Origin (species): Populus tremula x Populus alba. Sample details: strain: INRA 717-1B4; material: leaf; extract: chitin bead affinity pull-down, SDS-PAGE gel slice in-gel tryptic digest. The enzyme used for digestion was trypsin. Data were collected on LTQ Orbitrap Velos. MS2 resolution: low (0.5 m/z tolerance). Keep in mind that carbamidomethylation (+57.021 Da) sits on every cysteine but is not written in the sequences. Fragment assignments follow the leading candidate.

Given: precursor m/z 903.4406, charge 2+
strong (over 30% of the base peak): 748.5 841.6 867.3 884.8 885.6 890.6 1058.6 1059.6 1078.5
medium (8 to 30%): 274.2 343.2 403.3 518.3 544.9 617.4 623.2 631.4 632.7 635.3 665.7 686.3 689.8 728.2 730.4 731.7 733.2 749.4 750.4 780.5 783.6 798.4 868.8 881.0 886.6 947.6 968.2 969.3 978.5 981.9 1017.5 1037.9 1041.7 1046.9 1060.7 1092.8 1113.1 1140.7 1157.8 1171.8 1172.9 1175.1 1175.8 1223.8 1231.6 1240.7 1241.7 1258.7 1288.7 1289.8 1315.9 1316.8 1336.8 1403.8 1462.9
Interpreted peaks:
274.2	y2
403.3	y3
518.3	y4
631.4	y5
841.6	y7
1058.6	y9
1171.8	y10
1258.7	y11
1315.9	y12
1462.9	y13
635.3	b6
748.5	b7
1175.8	b11
1288.7	b12
1403.8	b13
617.4	b6-H2O
730.4	b7-H2O
749.4	b7 iso1
1059.6	y9 iso1
Top hit: IDDFGSLCGPILDEVR (99%)
Modifications: only the fixed ones
Calculated monoisotopic mass: 1804.8666 Da
Matched intensity: 36%
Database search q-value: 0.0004
Neutral mass: 1804.867 Da
Order taken from the database: I1-D3, C8-G9, P10-I11, V15-R16